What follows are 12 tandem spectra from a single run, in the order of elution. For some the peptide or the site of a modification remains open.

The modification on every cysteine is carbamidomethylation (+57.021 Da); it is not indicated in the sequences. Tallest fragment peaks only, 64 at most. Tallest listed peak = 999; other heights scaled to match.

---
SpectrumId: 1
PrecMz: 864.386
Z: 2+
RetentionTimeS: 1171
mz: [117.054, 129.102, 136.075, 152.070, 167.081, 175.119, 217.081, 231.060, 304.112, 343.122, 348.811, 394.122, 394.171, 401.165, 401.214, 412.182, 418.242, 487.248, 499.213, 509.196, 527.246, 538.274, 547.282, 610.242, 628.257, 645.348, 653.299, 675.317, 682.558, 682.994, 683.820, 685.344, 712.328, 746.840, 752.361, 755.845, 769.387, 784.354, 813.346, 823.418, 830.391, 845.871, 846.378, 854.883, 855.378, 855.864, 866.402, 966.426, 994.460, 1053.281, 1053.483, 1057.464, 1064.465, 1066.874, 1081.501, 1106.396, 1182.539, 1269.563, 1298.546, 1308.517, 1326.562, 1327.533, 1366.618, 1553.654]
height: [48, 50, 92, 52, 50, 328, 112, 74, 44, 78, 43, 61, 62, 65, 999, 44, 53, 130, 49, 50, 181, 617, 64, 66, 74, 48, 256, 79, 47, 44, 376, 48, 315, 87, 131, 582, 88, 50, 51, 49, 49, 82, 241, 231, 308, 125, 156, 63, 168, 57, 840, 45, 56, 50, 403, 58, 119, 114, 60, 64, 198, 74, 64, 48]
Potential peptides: {"TDSGPSTSQNVDHPER at M+1": "very high, 99%"}
Order not shown by the fragments: P14-E15
Assigned peaks:
401.214  y3
538.274  y4
755.845  y14++
1081.501  y9
683.820  y12++
175.119  y1
712.328  y13++
855.378  precursor-NH3++
653.299  y5
854.883  precursor-H2O++
1326.562  b13
994.460  y8
866.402  y7
752.361  y6
1182.539  y10
1269.563  y11
217.081  b2
746.840  y14-H2O++
675.317  y12-NH3++
343.122  b4-H2O
628.257  b7-H2O
1366.618  y12
1298.546  a13
1064.465  y9-NH3
813.346  y15++
1057.464  b11-NH3
304.112  b3

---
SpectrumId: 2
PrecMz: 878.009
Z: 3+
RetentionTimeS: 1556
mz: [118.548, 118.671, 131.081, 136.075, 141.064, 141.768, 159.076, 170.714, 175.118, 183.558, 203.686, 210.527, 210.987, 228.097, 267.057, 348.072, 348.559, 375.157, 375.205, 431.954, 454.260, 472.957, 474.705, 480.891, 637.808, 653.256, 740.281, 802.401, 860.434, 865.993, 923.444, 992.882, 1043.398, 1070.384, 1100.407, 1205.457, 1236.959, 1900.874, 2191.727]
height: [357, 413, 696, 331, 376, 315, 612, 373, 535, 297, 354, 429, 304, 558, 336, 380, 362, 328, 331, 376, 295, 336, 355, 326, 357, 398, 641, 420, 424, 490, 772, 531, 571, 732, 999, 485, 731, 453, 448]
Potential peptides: {"GTSGENTEENHAGNYGDSASSM[Oxidation]EDR at M+1": "high, 90%"}
Order not shown by the fragments: G1-T2, S3-E5, E8-Y15, G16-A19, S21-D24
Assigned peaks:
1100.407  y20++
1070.384  y10
1236.959  y23++
131.081  a2
740.281  y6
159.076  b2
1043.398  y19++
228.097  b3-H2O
175.118  y1
992.882  y18++
653.256  y5
141.064  b2-H2O
136.075  immonium Y

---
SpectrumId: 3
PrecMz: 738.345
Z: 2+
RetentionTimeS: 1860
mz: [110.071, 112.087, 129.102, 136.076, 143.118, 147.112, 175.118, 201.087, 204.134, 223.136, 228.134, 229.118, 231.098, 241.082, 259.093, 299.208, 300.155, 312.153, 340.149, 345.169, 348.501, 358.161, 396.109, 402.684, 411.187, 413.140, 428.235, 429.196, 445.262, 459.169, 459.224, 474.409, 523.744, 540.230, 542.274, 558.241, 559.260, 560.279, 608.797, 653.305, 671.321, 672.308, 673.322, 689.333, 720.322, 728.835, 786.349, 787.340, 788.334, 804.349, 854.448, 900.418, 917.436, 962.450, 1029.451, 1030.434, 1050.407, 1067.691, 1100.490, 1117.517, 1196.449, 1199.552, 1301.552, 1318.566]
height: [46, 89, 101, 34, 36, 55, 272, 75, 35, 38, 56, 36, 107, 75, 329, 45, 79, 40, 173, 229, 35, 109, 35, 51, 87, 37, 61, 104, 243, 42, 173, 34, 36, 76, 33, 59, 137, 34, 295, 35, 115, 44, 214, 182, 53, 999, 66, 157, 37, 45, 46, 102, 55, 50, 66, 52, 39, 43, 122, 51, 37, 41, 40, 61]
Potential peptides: {"EEVAELDEDNRR at M+1": "very high, 99%"}
Order not shown by the fragments: N10-R11
Assigned peaks:
728.835  precursor-H2O++
259.093  b2
608.797  y10++
175.118  y1
445.262  y3
673.322  y11++
689.333  y5
340.149  b3-H2O
459.224  y7++
787.340  y6-NH3
559.260  y9++
1100.490  y9-NH3
671.321  b6
358.161  b3
231.098  a2
429.196  b4
900.418  y7-NH3
112.087  immonium R-NH3
411.187  b4-H2O
300.155  internal EVA
540.230  b5-H2O
201.087  internal AE
241.082  b2-H2O
786.349  b7
1029.451  y8-NH3
428.235  y3-NH3
558.241  b5
917.436  y7
1030.434  b9
402.684  y6++
1117.517  y9
804.349  y6
672.308  y5-NH3
1199.552  y10-NH3
229.118  internal EV
523.744  y8++
653.305  b6-H2O
560.279  y4
542.274  y4-H2O

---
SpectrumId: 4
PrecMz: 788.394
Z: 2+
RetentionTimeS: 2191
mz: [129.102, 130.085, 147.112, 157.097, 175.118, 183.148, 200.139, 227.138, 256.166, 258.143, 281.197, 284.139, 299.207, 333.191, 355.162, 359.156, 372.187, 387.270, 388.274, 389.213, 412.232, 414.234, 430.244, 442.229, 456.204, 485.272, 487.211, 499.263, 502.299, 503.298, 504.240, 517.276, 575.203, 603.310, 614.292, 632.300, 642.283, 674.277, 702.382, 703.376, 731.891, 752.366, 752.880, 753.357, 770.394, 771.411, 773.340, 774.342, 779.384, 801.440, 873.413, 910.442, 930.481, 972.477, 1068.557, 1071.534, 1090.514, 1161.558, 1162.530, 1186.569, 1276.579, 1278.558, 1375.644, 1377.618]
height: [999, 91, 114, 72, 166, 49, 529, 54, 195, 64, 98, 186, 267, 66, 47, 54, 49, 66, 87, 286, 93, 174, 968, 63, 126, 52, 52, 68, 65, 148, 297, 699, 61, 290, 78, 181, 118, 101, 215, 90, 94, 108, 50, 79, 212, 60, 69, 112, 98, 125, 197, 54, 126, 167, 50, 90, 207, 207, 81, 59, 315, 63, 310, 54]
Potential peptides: {"AKVDACEVVVDNQK at M+1": "very high, 99%"}
Order not shown by the fragments: N12-Q13
Assigned peaks:
129.102  y1-H2O
200.139  b2
1276.579  y11
1375.644  y12
504.240  y4
603.310  y5
389.213  y3
299.207  b3
702.382  y6
1090.514  y9
1161.558  y10
873.413  b8
414.234  b4
972.477  b9
930.481  y8
801.440  y7
147.112  y1
774.342  b7
752.366  y13++
779.384  precursor-NH3++
281.197  b3-H2O
130.085  y1-NH3
1071.534  b10
258.143  y2-NH3
1186.569  b11
487.211  y4-NH3
485.272  b5
372.187  y3-NH3

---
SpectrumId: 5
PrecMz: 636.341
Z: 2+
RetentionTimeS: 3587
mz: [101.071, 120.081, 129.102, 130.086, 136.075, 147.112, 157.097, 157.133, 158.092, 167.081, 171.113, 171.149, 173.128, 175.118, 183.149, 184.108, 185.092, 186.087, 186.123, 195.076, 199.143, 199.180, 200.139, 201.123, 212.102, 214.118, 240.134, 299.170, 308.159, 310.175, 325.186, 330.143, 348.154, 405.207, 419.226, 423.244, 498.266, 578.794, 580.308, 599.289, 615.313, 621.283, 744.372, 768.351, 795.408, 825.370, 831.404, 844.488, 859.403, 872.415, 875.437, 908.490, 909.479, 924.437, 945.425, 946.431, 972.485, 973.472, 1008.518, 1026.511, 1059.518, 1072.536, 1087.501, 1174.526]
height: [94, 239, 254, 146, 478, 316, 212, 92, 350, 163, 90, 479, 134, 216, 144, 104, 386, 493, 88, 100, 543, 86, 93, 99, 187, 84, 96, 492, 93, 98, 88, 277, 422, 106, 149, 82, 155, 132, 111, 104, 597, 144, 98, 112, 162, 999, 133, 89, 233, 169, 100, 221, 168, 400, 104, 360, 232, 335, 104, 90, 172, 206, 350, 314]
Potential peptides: {"VVVTSSVSAM[Oxidation]FK at M+1": "high, 85%"}
Order not shown by the fragments: S5-V7, S8-F11
Assigned peaks:
199.143  b2
171.149  a2
973.472  y9
147.112  y1
129.102  y1-H2O
120.081  immonium F
1072.536  y10
872.415  y8
130.086  y1-NH3
768.351  y7-NH3
599.289  y5

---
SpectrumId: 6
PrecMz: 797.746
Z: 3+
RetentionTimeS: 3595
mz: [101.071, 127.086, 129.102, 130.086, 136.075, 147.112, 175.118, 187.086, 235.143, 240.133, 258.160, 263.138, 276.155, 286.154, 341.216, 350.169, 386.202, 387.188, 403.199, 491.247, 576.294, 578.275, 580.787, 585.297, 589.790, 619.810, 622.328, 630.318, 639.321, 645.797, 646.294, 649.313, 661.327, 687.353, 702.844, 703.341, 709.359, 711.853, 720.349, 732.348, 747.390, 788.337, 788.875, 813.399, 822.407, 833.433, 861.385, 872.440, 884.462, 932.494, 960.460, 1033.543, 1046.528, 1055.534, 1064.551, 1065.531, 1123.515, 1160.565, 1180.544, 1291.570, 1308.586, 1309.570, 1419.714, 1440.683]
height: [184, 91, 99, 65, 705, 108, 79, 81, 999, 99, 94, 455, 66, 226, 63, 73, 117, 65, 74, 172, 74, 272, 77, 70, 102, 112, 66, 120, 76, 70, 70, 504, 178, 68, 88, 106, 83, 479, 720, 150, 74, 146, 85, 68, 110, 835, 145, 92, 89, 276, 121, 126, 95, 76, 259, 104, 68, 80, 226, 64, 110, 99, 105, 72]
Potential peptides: {"YVSAQVVHSPTSTTVIAASSQEK at M+1": "very high, 99%"}
Order not shown by the fragments: Y1-V2, A4-V7, P10-T11, S12-T13, S20-Q21
Assigned peaks:
235.143  a2
833.433  y8
720.349  y7
136.075  immonium Y
649.313  y6
263.138  b2
932.494  y9
578.275  y5
1064.551  y21++
101.071  immonium Q
491.247  y4
1033.543  y10
630.318  b6-H2O
386.202  y3-H2O
619.810  b12-H2O++
822.407  y16++
147.112  y1
1419.714  y14
129.102  y1-H2O
884.462  b8
1055.534  y21-H2O++
576.294  b11-H2O++
747.390  b7
403.199  b4-H2O
350.169  b3
1440.683  b14-H2O
585.297  b11++
813.399  y16-H2O++
276.155  y2
387.188  y3-NH3
130.086  y1-NH3

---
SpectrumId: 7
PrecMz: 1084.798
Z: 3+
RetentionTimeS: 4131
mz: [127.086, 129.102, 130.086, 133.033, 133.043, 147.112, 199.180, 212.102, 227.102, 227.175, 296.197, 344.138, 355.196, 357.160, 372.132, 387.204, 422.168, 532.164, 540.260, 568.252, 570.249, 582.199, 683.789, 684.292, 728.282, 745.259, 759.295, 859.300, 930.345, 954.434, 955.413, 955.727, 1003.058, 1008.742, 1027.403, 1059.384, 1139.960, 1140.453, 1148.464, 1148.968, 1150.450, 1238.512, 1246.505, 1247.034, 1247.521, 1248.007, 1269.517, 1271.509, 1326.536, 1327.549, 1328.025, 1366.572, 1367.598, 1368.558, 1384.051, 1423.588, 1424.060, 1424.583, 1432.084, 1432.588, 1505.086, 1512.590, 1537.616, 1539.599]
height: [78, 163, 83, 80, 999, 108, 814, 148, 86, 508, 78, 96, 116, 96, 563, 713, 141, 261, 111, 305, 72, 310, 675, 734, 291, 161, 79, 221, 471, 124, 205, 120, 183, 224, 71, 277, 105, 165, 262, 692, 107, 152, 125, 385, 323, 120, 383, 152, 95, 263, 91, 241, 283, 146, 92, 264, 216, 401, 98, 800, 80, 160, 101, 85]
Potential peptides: {"IICPNCPVPEKCEDN[Deamidated]GPPLEANYCCDK at M+2": "low, 60%", "IICPN[Deamidated]CPVPEKCEDNGPPLEANYCCDK at M+2": "very low, 20%", "IICPNCPVPEKCEDNGPPLEANYCCDK at M+3": "very low, 10%"}
Assigned peaks under the best match:
133.043  immonium C(cam)
199.180  a2
1432.588  y24++
684.292  y11++ iso1
387.204  b3
1148.968  y19++
683.789  y11++
372.132  internal CPN
227.175  b2
930.345  y7
1424.583  y12 iso1
1269.517  y10
582.199  y4
568.252  internal PNCPV
1059.384  y8
1423.588  y12
532.164  internal CPNC
1366.572  y11
859.300  y6
1424.060  y24-NH3++
1140.453  y19-NH3++
129.102  y1-H2O
745.259  y5
1512.590  y25++
1238.512  y21-NH3++
212.102  internal PN
422.168  y3
355.196  internal PEK
147.112  y1
1139.960  y19-H2O++
357.160  internal CPV
1384.051  y23++
227.102  internal PE
130.086  y1-NH3
759.295  internal PEKCED
1027.403  y17-NH3++

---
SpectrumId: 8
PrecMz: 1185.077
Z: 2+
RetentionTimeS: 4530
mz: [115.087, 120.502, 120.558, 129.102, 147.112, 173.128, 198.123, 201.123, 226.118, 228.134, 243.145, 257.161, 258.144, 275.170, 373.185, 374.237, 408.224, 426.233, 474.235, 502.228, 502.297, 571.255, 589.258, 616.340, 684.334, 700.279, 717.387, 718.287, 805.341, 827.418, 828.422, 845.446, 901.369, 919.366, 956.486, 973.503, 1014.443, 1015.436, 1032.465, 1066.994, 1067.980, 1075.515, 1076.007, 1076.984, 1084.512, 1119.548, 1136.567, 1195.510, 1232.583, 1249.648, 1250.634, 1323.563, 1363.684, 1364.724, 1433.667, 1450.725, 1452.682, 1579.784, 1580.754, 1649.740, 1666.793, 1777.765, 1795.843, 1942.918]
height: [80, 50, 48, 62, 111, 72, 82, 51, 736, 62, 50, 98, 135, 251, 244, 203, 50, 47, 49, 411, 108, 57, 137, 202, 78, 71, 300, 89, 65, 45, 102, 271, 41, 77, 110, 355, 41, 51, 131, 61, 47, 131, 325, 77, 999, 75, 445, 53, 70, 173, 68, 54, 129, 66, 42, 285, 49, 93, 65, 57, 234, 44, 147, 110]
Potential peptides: {"SLPQFESESNLYQQTNQVQK at M+1": "very high, 99%"}
Order not shown by the fragments: S1-L2, P3-Q4, S7-E8
Assigned peaks:
1084.512  y18++
226.118  internal PQ
1136.567  y9
502.228  internal PQFE
973.503  y8
1076.007  y18-NH3++
717.387  y6
1450.725  y12
845.446  y7
275.170  y2
373.185  internal PQF
1666.793  y14
374.237  y3
616.340  y5
1249.648  y10
1795.843  y15
589.258  internal PQFES
258.144  y2-NH3
1075.515  y18-H2O++
1363.684  y11
147.112  y1
1942.918  y16
502.297  y4
828.422  y7-NH3
257.161  y2-H2O
198.123  internal PQ-CO
684.334  b6-H2O
1119.548  y9-NH3
173.128  a2
1232.583  b11
129.102  y1-H2O
228.134  internal NL
201.123  b2
408.224  b4-H2O
426.233  b4

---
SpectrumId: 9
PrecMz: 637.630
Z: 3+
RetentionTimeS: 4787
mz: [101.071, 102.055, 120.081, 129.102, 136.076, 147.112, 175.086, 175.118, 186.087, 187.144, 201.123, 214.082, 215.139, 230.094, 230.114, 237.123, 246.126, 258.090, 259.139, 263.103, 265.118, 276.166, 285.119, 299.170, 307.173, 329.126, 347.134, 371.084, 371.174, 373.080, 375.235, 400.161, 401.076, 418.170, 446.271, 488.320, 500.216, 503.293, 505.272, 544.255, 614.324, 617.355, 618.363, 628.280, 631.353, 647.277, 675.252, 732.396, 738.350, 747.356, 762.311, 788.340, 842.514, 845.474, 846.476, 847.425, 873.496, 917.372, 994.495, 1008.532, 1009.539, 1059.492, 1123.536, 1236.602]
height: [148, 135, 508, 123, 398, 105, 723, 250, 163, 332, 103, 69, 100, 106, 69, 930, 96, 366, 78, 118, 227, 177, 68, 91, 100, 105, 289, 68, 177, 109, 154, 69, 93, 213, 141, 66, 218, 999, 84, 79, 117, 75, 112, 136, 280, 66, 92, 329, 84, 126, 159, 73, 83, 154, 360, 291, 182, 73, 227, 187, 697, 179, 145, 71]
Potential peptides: {"SGW[Oxidation]APCIEFDTQGAVTR": "moderate, 70%"}
Assigned peaks:
503.293  y5
120.081  immonium F
732.396  y7
847.425  y8
347.134  b3
631.353  y6
175.118  y1
994.495  y9
500.216  internal PCIE
418.170  b4
371.174  internal PCI
276.166  y2
762.311  internal PCIEFD
375.235  y3
101.071  immonium Q
1123.536  y10
446.271  y4
102.055  immonium E
747.356  y13++
614.324  y6-NH3
329.126  b3-H2O
307.173  y6-H2O++
675.252  b6
738.350  y13-H2O++
259.139  y2-NH3
788.340  b7
917.372  b8
400.161  b4-H2O

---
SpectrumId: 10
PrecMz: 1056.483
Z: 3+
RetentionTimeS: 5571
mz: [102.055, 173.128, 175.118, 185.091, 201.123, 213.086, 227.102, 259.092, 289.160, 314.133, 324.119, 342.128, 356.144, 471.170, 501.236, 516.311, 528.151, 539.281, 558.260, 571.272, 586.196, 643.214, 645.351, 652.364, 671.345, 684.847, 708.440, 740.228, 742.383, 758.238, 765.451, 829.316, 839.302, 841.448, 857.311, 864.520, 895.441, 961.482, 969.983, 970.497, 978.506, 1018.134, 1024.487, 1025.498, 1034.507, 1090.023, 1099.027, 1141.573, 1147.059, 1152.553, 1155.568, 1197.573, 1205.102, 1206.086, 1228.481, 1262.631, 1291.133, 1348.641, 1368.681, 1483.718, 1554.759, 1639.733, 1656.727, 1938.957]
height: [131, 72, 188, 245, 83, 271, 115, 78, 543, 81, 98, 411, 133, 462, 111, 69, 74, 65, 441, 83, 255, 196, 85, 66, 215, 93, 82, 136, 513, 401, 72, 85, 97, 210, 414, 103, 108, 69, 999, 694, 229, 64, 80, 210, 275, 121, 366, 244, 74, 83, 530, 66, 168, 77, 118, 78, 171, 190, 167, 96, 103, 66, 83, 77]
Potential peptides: {"DPEEDGDVLEEPSSLADNIYHVALGPDNR at M+1": "very high, 99%"}
Order not shown by the fragments: D1-P2, P12-L15, N18-I19, P26-D27
Assigned peaks:
969.983  y18++
289.160  y2
1155.568  y21++
742.383  y7
471.170  b4
558.260  y5
857.311  b8
342.128  b3
758.238  b7
1099.027  y20++
1034.507  y19++
213.086  b2
586.196  b5
185.091  a2
1141.573  y10
978.506  y9
671.345  y6
1025.498  y19-H2O++
841.448  y8
643.214  b6
1348.641  y25++
175.118  y1
1291.133  y24++
1205.102  y22++
740.228  b7-H2O
356.144  internal PEE
102.055  immonium E
1090.023  y20-H2O++
1228.481  b11
227.102  internal PE
501.236  y4
1554.759  y14
324.119  b3-H2O
839.302  b8-H2O
1483.718  y13
684.847  y12++
829.316  a8
201.123  internal SL
571.272  internal PSSLAD
314.133  a3
259.092  internal EE
1938.957  y18
1147.059  y21-NH3++
173.128  internal SL-CO
961.482  y9-NH3

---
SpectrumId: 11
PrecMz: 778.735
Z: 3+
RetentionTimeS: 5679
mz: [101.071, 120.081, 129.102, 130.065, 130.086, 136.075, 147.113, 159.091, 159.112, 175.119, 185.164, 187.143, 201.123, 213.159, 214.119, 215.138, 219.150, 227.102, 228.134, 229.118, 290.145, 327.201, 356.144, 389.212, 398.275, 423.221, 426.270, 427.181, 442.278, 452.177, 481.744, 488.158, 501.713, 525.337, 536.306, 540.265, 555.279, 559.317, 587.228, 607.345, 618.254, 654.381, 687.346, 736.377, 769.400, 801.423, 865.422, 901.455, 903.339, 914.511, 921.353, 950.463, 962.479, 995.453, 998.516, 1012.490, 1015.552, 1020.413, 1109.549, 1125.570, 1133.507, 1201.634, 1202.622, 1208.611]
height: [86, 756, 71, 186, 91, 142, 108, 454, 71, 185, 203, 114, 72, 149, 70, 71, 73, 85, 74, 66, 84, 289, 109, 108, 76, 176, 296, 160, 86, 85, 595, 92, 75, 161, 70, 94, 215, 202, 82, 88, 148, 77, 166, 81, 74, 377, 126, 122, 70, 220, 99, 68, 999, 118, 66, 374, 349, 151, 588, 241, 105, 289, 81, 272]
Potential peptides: {"VLNVVEDDQIVFPEEAIFEK at M+1": "very high, 99%"}
Order not shown by the fragments: V1-L2, D8-Q9, F18-E19
Assigned peaks:
962.479  y8
120.081  immonium F
481.744  y8++
1109.549  y9
1012.490  b9
426.270  b4
327.201  b3
1208.611  y10
1125.570  b10
555.279  y9++
185.164  a2
423.221  y3
525.337  b5
427.181  internal PEEA
213.159  b2
865.422  y7
995.453  b9-NH3
356.144  internal PEE
147.113  y1
540.265  internal PEEAI
488.158  internal EDDQ
130.086  y1-NH3
607.345  y5
101.071  immonium Q
227.102  internal PE
736.377  y6
654.381  b6
398.275  a4
769.400  b7
228.134  internal LN
201.123  internal VE-CO
129.102  y1-H2O
536.306  y4
214.119  internal NV
229.118  internal VE

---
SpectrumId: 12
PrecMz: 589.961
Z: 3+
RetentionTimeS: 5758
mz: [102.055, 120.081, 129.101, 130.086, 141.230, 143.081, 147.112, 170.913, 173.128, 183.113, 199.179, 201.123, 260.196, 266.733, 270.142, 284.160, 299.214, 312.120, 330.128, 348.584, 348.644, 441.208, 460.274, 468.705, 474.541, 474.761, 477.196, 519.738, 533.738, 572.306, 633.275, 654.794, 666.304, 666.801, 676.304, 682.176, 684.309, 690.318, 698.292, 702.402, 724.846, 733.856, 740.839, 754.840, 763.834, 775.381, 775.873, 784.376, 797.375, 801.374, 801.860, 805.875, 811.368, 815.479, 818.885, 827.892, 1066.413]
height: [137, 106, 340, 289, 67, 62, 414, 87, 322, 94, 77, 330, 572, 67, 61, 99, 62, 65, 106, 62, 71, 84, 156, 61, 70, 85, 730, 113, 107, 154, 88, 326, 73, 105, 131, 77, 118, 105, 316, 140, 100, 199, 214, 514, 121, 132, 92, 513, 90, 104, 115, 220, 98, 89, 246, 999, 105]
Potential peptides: {"ISTVQEAADLIEAEIK and a calcium ion in place of two protons (+37.947 Da), position not fixed by the fragments": "high, 90%"}
Assigned peaks:
827.892  y15++
260.196  y2
784.376  y14++
147.112  y1
129.101  y1-H2O
201.123  b2
173.128  a2
130.086  y1-NH3
818.885  y15-H2O++
733.856  y13++
460.274  y4
702.402  y6
102.055  immonium E
330.128  internal EAE
724.846  y13-H2O++
284.160  b3-H2O
183.113  b2-H2O
815.479  y7
312.120  internal EAE-H2O
143.081  internal AA

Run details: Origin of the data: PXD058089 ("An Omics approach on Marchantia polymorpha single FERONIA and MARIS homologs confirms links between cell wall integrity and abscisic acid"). Origin (species): Marchantia polymorpha. The sample: run type: fraction series; material: thallus with rhizoids; pooled conditions: Tak-1, Tak-2, Mpfer-1, Mpmri-1; extract: strong cation exchange fractionation; fraction: SCX fraction 5. The digest was prepared with trypsin. Run on Q Exactive Plus, fragmented with HCD.